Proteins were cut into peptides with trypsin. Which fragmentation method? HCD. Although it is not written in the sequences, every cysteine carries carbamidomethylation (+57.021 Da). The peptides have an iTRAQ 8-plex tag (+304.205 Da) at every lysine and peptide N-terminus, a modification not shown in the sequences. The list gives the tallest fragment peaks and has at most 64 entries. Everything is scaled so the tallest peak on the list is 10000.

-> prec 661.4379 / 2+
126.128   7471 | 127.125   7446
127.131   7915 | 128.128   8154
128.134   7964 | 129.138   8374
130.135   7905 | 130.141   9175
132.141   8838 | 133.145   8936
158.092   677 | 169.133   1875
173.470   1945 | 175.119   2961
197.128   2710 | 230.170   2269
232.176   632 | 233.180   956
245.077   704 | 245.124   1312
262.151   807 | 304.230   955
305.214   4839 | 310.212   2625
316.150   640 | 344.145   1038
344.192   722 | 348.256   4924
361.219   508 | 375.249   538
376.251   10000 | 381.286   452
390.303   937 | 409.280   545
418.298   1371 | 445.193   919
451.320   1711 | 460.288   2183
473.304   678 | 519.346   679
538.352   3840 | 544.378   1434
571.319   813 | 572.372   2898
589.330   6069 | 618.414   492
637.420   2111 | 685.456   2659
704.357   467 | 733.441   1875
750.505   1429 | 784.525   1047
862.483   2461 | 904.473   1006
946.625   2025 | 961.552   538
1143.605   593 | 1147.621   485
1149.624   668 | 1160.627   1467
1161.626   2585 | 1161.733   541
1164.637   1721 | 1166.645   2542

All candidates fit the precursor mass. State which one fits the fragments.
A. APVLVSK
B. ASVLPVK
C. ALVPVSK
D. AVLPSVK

Answer: A

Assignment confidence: near certain
Assignments: whole tag = 305.214, a1 = 348.256, b1 = 376.251, y1 = 451.320, b2 = 473.304, y2 = 538.352, a3 = 544.378, b3 = 572.372, y3 = 637.420, b4 = 685.456, y4 = 750.505, b5 = 784.525, y6 = 946.625